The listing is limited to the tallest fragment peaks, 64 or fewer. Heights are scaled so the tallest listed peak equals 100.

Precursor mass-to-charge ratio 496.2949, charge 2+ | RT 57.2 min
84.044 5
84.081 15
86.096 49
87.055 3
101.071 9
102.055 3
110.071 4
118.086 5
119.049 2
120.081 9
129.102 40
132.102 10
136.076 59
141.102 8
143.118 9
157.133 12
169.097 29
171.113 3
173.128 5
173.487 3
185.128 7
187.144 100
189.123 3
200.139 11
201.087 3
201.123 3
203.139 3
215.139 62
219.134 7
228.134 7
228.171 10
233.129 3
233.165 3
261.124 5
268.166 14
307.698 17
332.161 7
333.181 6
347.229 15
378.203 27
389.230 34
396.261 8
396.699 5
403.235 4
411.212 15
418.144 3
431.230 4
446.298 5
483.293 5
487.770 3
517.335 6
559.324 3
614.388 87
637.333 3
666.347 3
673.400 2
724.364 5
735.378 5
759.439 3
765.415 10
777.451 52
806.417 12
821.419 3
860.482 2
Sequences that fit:
  TLYPAVKSL [0.99]
PTMs: none
Formula: C47H78N10O13
Calculated mass: 990.5750 Da
Precursor error: +0.3 ppm
Explained intensity: 72%
Backbone bonds with an ion: 7 of 8
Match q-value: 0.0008
Protein: Unhealthy ribosome biogenesis protein 2 homolog (URB2, Q14146)
Species: Homo sapiens
Residues whose order the peaks leave open: T1-L2
Fragment ions: y1 132.102, y2 219.134, y3 347.229, y4 446.298, y5 517.335, y6 614.388, y6 2+ 307.698, y7 777.451, y7 2+ 389.230, b2 215.139, b3 378.203, b8 860.482, y2-H2O 201.123, y7-H2O 759.439, a2 187.144, PA-CO internal 141.102, PA internal 169.097, VK internal 228.171, YP-CO internal 233.129, YP internal 261.124, YPA internal 332.161, PAVK internal 396.261, YPAV internal 431.230, PAVKS internal 483.293, imm K-NH3 84.081, imm L/I 86.096, imm Y 136.076
Probable second peptide in the scan: GLPSFSREV [z=2] - y1 118.086, b2 171.113, b3 268.166, y5 637.333, y6 724.364, y7 821.419

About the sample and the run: Species of origin: Homo sapiens. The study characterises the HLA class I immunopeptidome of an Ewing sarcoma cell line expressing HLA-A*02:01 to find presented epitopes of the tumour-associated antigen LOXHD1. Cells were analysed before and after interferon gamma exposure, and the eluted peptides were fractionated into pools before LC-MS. Experimental condition: run type: fraction series; strain: SK-N-MC expressing HLA-A*02:01; material: cells; health: Ewing sarcoma; treatment: interferon gamma; dose: 100 IU/mL; time: 24 h; extract: HLA class I peptides (bb7.2 immunoprecipitation); fraction: 10. No protease was added before measurement. Measured on Orbitrap Fusion (HCD).